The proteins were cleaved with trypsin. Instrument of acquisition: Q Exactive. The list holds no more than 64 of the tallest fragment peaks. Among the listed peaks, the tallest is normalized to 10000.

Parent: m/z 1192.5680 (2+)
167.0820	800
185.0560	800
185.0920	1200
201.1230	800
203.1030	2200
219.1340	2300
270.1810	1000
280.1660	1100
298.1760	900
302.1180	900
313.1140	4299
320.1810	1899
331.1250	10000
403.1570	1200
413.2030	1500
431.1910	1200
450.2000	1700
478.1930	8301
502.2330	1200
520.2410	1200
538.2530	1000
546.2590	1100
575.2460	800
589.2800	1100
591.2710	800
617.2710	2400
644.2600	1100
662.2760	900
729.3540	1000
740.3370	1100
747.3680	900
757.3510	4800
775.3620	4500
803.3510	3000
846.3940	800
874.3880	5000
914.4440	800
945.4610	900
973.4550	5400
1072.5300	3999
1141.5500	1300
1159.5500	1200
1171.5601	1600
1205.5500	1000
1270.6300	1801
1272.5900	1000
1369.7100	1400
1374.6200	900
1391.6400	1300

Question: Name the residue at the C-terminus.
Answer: V, valine.

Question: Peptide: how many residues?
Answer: Residue count: 21.

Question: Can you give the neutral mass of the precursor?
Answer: It comes to 2383.121 Da, via (m/z − 1.00728) × 2.

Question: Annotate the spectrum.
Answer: 167.0820 internal PS-H2O, 185.0560 b2-H2O, 185.0920 internal PS, 201.1230 y2-H2O, 203.1030 internal TT, 219.1340 y2, 270.1810 internal AVV, 280.1660 internal PSI-H2O, 298.1760 internal PSI, 313.1140 b3-H2O, 320.1810 y3, 331.1250 b3, 413.2030 internal SIPD, 431.1910 internal PDAF, 450.2000 a4, 478.1930 b4, 520.2410 y5-H2O, 538.2530 y5, 575.2460 b5, 591.2710 internal AFWW, 617.2710 internal PDAFW, 662.2760 b6, 747.3680 a7, 757.3510 b7-H2O, 775.3620 b7, 803.3510 internal PDAFWW, 1205.5500 b11

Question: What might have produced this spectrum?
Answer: DSQFPSIPDAFWWAVVSMTTV 99%

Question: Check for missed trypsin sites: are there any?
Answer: No, none.

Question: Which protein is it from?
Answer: Potassium voltage-gated channel subfamily A member 2 (Kcna2, P63141), residues 355 to 375.